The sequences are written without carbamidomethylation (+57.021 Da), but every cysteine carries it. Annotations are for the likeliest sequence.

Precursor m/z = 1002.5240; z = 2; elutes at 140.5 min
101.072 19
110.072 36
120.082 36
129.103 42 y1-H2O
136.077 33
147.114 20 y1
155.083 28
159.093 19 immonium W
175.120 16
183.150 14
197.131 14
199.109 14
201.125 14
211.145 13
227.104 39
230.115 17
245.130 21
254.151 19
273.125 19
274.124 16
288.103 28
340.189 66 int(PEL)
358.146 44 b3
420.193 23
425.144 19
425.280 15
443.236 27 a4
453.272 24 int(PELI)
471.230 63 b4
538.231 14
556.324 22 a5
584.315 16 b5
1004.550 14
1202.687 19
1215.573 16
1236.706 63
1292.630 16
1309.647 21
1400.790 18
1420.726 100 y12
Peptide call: MPELIPVLSESMWDTKK, 0.90
Modified residues: none
Intensity explained: 41%
Bond coverage: 4 of 16
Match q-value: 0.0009
Source protein: Elongation factor 3 (CEF3, P25997)
Protein positions: 171-187
Protein's organism: Candida albicans
Stretches of unproven order: M1-E3, P6-K16

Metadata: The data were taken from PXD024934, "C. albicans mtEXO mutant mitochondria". Species of origin: Candida albicans. Experimental condition: material: isolated mitochondria; extract: FASP trypsin digest. Proteins were proteolysed with trypsin. Acquired on LTQ Orbitrap Elite with HCD.